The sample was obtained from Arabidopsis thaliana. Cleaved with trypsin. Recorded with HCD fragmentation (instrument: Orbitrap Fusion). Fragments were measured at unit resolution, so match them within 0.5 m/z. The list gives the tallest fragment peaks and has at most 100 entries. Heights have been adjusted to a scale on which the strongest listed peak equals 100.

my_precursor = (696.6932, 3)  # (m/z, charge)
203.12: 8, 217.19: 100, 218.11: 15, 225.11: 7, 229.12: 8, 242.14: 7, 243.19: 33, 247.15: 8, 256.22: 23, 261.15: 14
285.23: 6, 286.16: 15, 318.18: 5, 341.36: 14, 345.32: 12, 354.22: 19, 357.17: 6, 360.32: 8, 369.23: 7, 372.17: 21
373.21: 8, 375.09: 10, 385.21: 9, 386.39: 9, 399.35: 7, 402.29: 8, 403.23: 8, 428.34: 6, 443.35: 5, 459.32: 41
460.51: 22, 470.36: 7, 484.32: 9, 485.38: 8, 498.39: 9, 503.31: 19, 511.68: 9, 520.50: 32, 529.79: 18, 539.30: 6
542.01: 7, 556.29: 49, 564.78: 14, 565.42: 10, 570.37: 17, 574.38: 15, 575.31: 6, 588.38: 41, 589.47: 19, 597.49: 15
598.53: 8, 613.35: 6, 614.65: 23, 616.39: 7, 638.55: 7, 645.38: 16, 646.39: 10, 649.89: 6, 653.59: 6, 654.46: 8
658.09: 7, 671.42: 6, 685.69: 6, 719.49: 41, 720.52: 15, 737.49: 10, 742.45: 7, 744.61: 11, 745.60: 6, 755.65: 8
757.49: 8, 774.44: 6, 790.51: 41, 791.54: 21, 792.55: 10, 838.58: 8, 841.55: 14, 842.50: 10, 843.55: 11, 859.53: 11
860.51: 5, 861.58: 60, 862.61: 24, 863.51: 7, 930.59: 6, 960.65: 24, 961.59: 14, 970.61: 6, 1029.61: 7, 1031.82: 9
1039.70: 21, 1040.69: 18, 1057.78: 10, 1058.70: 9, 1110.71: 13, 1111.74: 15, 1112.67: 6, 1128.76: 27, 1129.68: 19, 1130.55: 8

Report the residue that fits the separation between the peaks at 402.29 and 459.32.
The observed gap, 57.03, agrees with the residue mass of glycine (G), 57.02.

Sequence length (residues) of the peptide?
Its length is 22 residues.

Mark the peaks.
217.19  y2
345.32  y3
402.29  y4
459.32  y5
588.38  y6
719.49  y7
360.32  y7²⁺
790.51  y8
861.58  y9
960.65  y10
256.22  b3
484.32  b5
597.49  b6
654.46  b7
755.65  b8
970.61  b10
1057.78  b11
1128.76  b12
614.65  b13²⁺
685.69  b15²⁺
570.37  y6-H2O
843.55  y9-H2O
838.58  b9-H2O
1039.70  b11-H2O
520.50  b11-H2O²⁺
1110.71  b12-H2O
341.36  a4
737.49  y16-H2O²⁺ or b8-H2O
589.47  y6 isotope
598.53  b6 isotope
720.52  y7 isotope
791.54  y8 isotope
862.61  y9 isotope
961.59  y10 isotope
1058.70  b11 isotope
1129.68  b12 isotope

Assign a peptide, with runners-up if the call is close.
  VVGIDLGTTNSAVAAMEGGKPT, confident, 99%

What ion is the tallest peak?
mz=217.19; ion=y2; description=the last 2 residues (PT), charge 1+

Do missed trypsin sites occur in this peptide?
Zero.

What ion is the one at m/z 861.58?
The ion observed at m/z 861.58 is y9. It represents the last 9 residues (AAMEGGKPT), charge 1+.